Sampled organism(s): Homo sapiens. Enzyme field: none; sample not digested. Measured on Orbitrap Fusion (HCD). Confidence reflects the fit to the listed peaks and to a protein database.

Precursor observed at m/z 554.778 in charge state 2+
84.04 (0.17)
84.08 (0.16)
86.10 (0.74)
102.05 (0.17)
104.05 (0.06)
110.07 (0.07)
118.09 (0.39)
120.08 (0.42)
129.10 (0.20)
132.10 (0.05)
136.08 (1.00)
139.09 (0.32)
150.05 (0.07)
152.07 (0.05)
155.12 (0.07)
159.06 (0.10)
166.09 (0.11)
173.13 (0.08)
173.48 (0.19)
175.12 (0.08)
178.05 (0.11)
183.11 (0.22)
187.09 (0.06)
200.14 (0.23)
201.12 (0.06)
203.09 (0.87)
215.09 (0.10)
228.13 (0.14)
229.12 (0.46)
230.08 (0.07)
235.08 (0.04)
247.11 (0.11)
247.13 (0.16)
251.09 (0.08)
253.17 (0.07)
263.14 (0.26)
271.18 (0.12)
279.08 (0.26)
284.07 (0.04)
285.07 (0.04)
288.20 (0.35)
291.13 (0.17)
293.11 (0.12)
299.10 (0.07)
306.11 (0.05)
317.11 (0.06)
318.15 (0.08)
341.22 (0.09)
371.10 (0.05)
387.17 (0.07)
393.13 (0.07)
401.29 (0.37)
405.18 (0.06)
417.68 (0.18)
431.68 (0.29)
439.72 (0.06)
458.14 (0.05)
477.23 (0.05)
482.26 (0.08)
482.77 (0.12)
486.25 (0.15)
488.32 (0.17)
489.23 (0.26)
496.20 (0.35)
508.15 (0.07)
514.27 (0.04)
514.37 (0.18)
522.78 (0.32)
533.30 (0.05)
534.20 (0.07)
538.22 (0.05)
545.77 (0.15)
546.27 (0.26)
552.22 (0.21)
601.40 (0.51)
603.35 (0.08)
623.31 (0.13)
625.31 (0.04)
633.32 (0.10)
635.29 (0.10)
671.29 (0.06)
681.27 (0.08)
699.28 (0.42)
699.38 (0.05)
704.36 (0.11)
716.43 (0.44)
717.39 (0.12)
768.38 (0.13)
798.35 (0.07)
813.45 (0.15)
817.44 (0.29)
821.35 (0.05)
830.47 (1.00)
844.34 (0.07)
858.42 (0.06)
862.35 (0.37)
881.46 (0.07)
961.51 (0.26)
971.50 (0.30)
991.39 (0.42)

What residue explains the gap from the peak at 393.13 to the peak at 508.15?
That is a gap of 115.02, so it matches aspartate (D) (residue mass 115.03).

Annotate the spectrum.
y1 +L = 132.10 | y2 +R = 288.20 | y3 +L = 401.29 | y4 +I = 514.37 | y5 +S = 601.40 | y6 +D = 716.43 | y7 +N = 830.47 | y8 +M = 961.51 | b2 +M(+15.99)M = 279.08 | b3 +N = 393.13 | b4 +D = 508.15 | b7 +SIL = 821.35 | b8++ +R = 489.23 | y2-NH3 = 271.18 | y7-NH3 = 813.45 | b2-CH4SO = 215.09 | a2 = 251.09 | parent-CH4SO++ = 522.78 | parent-H2O++ = 545.77 | parent-NH3++ = 546.27 | internal NDS-H2O = 299.10 | internal NDS = 317.11 | imm. L/I = 86.10 | imm. M = 104.05

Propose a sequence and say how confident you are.
M(+15.99)MNDSILRL
Conf.: 0.98
Competing matches: none found

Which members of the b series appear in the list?
b2, b3, b4, b7 and b8.

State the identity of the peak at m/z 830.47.
m/z 830.47 is due to y7, that is, the last 7 residues (NDSILRL), charge 1+.

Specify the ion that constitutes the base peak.
The signal at m/z 830.47 corresponds to y7, namely the last 7 residues (NDSILRL), charge 1+.

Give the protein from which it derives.
Antiviral innate immune response receptor RIG-I (RIGI, O95786), residues 760 to 768.